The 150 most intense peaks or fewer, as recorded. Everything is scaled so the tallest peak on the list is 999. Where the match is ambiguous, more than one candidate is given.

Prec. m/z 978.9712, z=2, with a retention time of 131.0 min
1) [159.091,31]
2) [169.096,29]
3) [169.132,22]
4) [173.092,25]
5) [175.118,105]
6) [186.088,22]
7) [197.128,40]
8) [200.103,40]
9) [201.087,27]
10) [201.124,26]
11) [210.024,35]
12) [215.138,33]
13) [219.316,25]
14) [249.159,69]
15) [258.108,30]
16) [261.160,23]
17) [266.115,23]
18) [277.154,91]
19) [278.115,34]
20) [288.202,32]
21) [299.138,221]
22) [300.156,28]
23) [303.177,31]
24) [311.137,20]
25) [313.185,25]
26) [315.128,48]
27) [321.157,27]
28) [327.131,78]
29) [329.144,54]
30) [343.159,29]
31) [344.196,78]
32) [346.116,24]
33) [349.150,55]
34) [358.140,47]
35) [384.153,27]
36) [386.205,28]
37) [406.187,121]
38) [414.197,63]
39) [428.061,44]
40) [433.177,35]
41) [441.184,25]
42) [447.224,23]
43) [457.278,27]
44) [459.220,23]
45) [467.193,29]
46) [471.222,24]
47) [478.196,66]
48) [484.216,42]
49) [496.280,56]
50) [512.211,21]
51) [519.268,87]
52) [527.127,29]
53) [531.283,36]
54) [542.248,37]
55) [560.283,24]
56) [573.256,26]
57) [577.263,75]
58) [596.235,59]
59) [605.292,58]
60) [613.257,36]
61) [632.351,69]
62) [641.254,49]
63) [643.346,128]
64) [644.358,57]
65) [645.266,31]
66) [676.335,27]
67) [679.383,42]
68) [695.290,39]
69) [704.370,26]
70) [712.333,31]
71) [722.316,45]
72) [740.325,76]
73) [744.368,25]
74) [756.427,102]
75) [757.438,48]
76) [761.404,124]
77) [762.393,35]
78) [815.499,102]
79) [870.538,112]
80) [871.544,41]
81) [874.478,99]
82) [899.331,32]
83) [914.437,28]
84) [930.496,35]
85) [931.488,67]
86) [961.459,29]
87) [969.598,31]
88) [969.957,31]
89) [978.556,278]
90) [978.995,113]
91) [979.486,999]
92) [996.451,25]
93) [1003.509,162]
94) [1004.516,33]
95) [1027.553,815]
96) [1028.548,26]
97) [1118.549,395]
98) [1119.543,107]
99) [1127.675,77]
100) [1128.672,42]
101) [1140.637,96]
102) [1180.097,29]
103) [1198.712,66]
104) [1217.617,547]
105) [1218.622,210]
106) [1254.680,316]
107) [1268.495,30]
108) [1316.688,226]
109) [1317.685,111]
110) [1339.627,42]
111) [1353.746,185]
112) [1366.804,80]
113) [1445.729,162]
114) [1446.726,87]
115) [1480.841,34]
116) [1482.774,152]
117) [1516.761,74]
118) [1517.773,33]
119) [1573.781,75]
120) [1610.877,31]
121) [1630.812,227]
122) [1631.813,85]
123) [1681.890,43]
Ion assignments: y1 (175.118), y2 (303.177), y3 (406.187), y4 (519.268), y5 (632.351), y6 (761.404), y7 (874.478), y8 (1003.509), y9 (1118.549), y10 (1217.617), y11 (1316.688), y12 (1445.729), y13 (1516.761), y14 (1573.781), y15 (1630.812), b2 (327.131), b3 (384.153), b5 (512.211), b6 (641.254), b7 (740.325), y6-NH3 (744.368), b7-H2O (722.316), a2 (299.138), a5 (484.216), a6 (613.257), a7 (712.333), prec-H2O^2 (969.957), internal GGA (186.088), internal GAE (258.108), internal YGG (278.115), internal AEV (300.156), internal GGAE (315.128), internal YGGA (349.150), y8+i (1004.516), y9+i (1119.543), y10+i (1218.622), y11+i (1317.685), y12+i (1446.726), y13+i (1517.773), y15+i (1631.813)
Best hit: YYGGAEVVDEIELLCQR
Estimated probability: 0.99
Formula: C86H133N21O29S
Error: -1.0 ppm
Matched intensity: 40%
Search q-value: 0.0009
Neutral mass: 1955.928 Da
Order not fixed by the main ion series: none

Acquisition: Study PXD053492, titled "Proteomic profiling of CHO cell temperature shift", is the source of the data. The sample material stems from Cricetulus griseus. The sample: strain: CHO-K1 (monoclonal antibody producing); material: cells; medium: SFM-II; treatment: 37 °C (no shift). Protease for the digest: trypsin. MS instrument: Orbitrap Eclipse | fragmentation: HCD.